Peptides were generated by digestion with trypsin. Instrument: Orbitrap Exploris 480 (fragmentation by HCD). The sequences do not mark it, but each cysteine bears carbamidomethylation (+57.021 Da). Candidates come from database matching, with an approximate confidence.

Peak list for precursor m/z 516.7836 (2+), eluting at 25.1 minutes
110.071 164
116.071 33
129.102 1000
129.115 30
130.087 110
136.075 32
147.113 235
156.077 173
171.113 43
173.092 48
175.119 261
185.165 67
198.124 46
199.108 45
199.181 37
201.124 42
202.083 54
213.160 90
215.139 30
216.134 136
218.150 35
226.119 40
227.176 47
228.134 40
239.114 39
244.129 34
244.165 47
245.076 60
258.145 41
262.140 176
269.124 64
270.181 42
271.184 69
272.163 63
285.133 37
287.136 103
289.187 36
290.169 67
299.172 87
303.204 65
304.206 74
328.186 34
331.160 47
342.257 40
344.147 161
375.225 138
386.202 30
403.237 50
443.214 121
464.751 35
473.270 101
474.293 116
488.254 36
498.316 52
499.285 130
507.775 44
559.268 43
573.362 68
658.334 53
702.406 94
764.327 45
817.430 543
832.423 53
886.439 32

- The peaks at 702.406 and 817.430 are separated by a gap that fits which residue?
  Delta = 115.024; match: aspartate (D) (residue mass 115.027).

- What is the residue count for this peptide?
  9 residues.

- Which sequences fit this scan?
  SKDEVVLDK
Conf.: 99%
Next best: none found

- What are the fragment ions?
  129.102	y1-H2O
817.430	y7
147.113	y1
262.140	y2
344.147	int. DEV
375.225	y3
216.134	b2
443.214	int. DEVV
474.293	y4
130.087	y1-NH3
473.270	y8 2+
702.406	y6
573.362	y5
658.334	b6
331.160	b3
198.124	b2-H2O
199.108	b2-NH3
507.775	precursor-H2O 2+
559.268	b5
464.751	y8-NH3 2+
244.129	y2-H2O
328.186	int. EVV
886.439	b8

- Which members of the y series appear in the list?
  y1, y2, y3, y4, y5, y6, y7 and y8.

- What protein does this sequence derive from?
  Major histocompatibility complex class II DAA precursor (mhc2daa, Q1MTC7), residues 110 to 118.

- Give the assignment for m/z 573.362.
  What appears at m/z 573.362 is y5, namely the last 5 residues (VVLDK), charge 1+.

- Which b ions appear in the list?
  b2, b3, b5, b6 and b8.